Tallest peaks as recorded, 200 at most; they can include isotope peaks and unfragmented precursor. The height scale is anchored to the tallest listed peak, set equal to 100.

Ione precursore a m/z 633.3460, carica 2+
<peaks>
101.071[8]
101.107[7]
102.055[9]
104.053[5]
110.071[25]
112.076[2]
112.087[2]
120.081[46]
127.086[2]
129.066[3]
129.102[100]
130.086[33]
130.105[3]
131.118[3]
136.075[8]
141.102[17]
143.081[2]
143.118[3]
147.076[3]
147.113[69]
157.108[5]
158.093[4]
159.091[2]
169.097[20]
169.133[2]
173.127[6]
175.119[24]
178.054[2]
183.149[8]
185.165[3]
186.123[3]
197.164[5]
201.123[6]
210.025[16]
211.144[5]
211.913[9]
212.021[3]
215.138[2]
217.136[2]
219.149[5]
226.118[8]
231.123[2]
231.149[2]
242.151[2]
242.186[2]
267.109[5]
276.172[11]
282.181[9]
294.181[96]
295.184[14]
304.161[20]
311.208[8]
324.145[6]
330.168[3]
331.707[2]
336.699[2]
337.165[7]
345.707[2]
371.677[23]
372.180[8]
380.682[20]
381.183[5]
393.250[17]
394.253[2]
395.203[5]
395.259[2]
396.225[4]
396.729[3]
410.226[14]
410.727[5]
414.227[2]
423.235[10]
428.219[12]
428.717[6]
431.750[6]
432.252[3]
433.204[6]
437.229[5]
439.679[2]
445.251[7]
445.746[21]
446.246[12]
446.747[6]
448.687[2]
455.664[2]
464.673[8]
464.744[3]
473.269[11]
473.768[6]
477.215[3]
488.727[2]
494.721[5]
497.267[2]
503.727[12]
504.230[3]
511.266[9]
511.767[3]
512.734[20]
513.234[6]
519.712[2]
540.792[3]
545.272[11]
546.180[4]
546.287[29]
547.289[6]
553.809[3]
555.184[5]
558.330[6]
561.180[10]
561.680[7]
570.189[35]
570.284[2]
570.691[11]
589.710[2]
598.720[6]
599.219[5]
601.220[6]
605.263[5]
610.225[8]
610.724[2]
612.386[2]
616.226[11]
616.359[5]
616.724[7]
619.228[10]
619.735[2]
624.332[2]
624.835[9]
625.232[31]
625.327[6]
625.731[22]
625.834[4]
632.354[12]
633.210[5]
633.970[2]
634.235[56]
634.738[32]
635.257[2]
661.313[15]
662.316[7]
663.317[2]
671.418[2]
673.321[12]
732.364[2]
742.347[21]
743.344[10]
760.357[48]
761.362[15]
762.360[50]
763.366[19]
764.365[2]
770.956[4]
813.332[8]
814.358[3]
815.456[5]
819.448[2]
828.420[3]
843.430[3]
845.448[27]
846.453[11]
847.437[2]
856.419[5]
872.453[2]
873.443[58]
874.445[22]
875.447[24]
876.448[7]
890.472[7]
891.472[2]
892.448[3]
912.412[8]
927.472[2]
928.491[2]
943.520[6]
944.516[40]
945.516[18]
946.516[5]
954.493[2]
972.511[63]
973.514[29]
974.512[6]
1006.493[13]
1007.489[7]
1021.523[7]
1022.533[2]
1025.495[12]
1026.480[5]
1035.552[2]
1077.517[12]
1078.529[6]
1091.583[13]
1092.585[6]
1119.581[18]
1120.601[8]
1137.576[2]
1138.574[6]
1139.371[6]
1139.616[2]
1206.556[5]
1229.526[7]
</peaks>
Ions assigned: 147.11 [y1] | 294.18 [y2] | 393.25 [y3] | 545.27 [b5] | 673.32 [b6] | 337.17 [b6²⁺] | 760.36 [b7] | 380.68 [b7²⁺] | 873.44 [b8] | 437.23 [b8²⁺] | 972.51 [b9] | 1119.58 [b10] | 129.10 [y1-H2O] | 130.09 [y1-NH3] | 276.17 [y2-H2O] | 1021.52 [y9-NH3] | 511.27 [y9-NH3²⁺] | 1091.58 [y10-H2O] | 546.29 [y10-H2O²⁺] | 742.35 [b7-H2O] | 371.68 [b7-H2O²⁺] | 856.42 [b8-NH3] | 428.22 [b8-H2O²⁺] | 954.49 [b9-H2O] | 732.36 [a7] | 845.45 [a8] | 944.52 [a9] | 624.84 [parent-NH3²⁺] | 173.13 [internal-SI-CO] | 201.12 [internal-SI] | 101.07 [imm Q] | 101.11 [imm K] | 102.06 [imm E] | 112.09 [imm R-NH3] | 120.08 [imm F] | 130.11 [y1-H2O iso1] | 295.18 [y2 iso1] | 372.18 [b7-H2O²⁺ iso1] | 381.18 [b7²⁺ iso1] | 394.25 [y3 iso1] | 428.72 [b8-H2O²⁺ iso1] | 511.77 [y9-NH3²⁺ iso1] | 743.34 [b7-H2O iso1] | 761.36 [b7 iso1] | 846.45 [a8 iso1] | 874.45 [b8 iso1] | 875.45 [b8 iso2] | 876.45 [b8 iso3] | 945.52 [a9 iso1] | 946.52 [a9 iso2] | 973.51 [b9 iso1] | 974.51 [b9 iso2] | 1022.53 [y9-NH3 iso1] | 1092.59 [y10-H2O iso1]
Peptide: RASTEQSIVFK - 99%
Calculated monoisotopic mass: 1264.6776 Da | Intensity explained: 50% | Backbone bonds with an ion: 6 of 10 | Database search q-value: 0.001 | Organism: Mus musculus

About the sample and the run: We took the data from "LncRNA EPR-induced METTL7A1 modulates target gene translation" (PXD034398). The material is from Mus musculus. The proteins had been digested by trypsin. Measurements were performed with Q Exactive as the instrument.